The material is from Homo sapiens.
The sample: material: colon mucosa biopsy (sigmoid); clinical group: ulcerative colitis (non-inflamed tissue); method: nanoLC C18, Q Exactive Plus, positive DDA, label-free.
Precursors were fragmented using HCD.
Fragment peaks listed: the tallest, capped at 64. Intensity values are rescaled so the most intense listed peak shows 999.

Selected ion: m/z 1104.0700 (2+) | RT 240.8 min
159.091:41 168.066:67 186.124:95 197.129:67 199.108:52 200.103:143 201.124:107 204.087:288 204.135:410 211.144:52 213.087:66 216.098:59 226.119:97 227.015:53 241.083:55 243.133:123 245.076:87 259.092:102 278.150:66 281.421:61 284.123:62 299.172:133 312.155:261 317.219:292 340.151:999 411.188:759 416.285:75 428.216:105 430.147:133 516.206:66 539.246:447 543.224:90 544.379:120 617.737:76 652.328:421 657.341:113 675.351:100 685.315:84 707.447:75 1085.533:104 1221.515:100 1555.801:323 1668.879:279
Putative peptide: (pyro)-QEVAQLSQFDEELYKVIGK
Conf.: 0.99
Mods: cyclisation to pyroglutamate on the N-terminus | Error: +4.4 ppm | Measured neutral mass: 2206.125 Da | Residues the ladder does not order: Q1-E2, S7-L13, G18-K19
Fragment matches:
186.124  y2-H2O
200.103  int. AQ
201.124  int. LS
204.135  y2
213.087  a2
216.098  int. SQ
241.083  b2
243.133  int. EL
245.076  int. DE
259.092  int. EE
299.172  int. VAQ
312.155  a3
317.219  y3
340.151  b3
411.188  b4
416.285  y4
428.216  int. EVAQ
539.246  b5
544.379  y5
652.328  b6
707.447  y6
1555.801  y13
1668.879  y14